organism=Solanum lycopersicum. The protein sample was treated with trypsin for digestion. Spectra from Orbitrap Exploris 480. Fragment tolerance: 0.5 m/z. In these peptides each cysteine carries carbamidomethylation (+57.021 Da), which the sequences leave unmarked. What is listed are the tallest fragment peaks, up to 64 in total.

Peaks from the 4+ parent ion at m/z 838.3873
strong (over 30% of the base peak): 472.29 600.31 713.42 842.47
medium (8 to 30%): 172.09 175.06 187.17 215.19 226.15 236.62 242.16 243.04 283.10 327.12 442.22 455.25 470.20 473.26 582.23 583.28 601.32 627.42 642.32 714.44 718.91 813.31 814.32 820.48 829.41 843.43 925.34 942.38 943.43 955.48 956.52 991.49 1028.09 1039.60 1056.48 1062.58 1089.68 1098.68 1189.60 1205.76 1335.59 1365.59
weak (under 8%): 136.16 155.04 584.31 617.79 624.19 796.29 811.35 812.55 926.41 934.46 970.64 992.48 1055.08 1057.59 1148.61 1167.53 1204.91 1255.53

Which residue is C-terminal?
Residue: arginine (R).

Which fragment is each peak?
| m/z | ion |
|---|---|
| 472.29 | y4 |
| 713.42 | y6 |
| 600.31 | y5 |
| 842.47 | y7 |
| 1056.48 | y9 |
| 942.38 | b9 |
| 955.48 | y8 |
| 473.26 | y4 M+1 |
| 583.28 | y5-NH3 |
| 843.43 | y7 M+1 |
| 714.44 | y6 M+1 |
| 1039.60 | y9-NH3 or b10 |
| 175.06 | y1 |
| 1089.68 | b22-H2O 2+ |
| 813.31 | b8 |
| 925.34 | b9-NH3 |
| 601.32 | y5 M+1 |
| 1189.60 | b24-H2O 2+ |
| 956.52 | y8 M+1 |
| 1028.09 | y19 2+ |
| 455.25 | y4-NH3 |
| 283.10 | b3-H2O |
| 236.62 | y4 2+ |
| 582.23 | y5-H2O |
| 1098.68 | b22 2+ or y31 3+ |
| 943.43 | b9 M+1 |
| 627.42 | b6 |
| 172.09 | b2 |
| 584.31 | y5-NH3 M+1 |
| 1057.59 | y9 M+1 |
| 796.29 | b8-NH3 |
| 926.41 | b9-NH3 M+1 |
| 155.04 | b2-NH3 |
| 970.64 | y18 2+ |
| 1055.08 | b21 2+ |
| 1204.91 | y23 2+ |
| 1255.53 | b25 2+ |

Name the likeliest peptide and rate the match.
GNEPQTDAEPGSIDSAADHSESVTLELQPAER
Assignment confidence: 0.99

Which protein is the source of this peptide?
demethylphylloquinone reductase (LOC101263978, A0A3Q7FJ59), residues 332 to 363.

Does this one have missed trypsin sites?
None.

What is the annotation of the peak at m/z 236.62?
The peak at m/z 236.62 comes from y4 2+, that is, the last 4 residues (PAER), charge 2+.

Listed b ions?
b2, b6, b8, b9, b21 and b25.